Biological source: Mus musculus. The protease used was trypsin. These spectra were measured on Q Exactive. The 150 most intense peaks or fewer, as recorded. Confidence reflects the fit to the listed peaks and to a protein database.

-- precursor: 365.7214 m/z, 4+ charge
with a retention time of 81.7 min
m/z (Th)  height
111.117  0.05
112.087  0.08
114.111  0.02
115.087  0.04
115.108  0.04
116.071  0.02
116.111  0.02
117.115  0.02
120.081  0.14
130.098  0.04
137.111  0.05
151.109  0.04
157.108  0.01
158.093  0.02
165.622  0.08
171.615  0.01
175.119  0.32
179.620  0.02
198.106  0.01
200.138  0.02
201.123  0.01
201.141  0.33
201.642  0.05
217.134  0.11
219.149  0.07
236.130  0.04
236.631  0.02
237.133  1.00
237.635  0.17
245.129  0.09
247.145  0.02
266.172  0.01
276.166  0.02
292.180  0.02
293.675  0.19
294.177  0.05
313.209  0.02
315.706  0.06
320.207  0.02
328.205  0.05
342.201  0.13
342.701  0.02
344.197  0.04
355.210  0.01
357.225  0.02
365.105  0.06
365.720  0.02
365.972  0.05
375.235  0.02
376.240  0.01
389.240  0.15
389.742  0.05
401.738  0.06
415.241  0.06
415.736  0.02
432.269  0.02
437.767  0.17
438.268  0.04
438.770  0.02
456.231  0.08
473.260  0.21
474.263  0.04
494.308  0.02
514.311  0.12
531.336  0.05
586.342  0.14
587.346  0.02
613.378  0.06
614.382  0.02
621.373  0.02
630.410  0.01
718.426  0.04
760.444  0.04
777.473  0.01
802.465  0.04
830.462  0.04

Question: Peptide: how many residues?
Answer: It contains 11 residues.

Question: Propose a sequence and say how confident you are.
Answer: (+144.10)-RGDLPFVVTRR, very strong

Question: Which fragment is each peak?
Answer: 237.133 [b3++], 175.119 [y1+], 473.260 [b3+], 293.675 [b4++], 237.635 [b3++ M+1], 437.767 [y7++], 389.240 [y6++], 120.081 [imm F], 586.342 [b4+], 342.201 [b5++], 514.311 [y4-NH3+], 217.134 [PF-CO internal], 245.129 [PF internal], 456.231 [b3-NH3+], 112.087 [imm R-NH3], 219.149 [FV-CO internal], 415.241 [y3-NH3+], 315.706 [y5++], 613.378 [y5-NH3+], 389.742 [y6++ M+1], 294.177 [b4++ M+1], 531.336 [y4+], 151.109 [b1++], 438.268 [y7++ M+1], 830.462 [b6+], 115.108 [reporter ion], 802.465 [a6+], 474.263 [b3+ M+1], 344.197 [PFV internal], 760.444 [y6-NH3+], 179.620 [b2++], 494.308 [y8++], 247.145 [FV internal], 614.382 [y5-NH3+ M+1], 432.269 [y3+], 587.346 [b4+ M+1], 292.180 [y7+++], 114.111 [reporter ion], 415.736 [b6++], 158.093 [y1-NH3+], 365.720 [parent++++], 116.111 [reporter ion], 117.115 [reporter ion], 357.225 [VTR internal], 438.770 [y7++ M+2], 342.701 [b5++ M+1], 313.209 [y2-H2O+], 266.172 [y4++], 777.473 [y6+], 201.123 [VT internal], 630.410 [y5+], 157.108 [y1-H2O+]

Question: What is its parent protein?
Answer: Myosin-9 (Myh9, Q8VDD5), residues 1923 to 1933.

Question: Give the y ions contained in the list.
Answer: y1, y3, y4, y5, y6, y7 and y8.

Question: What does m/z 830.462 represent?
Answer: mz=830.462; ion=b6+; description=the first 6 residues (RGDLPF), charge 1+

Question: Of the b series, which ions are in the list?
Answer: b1, b2, b3, b4, b5 and b6.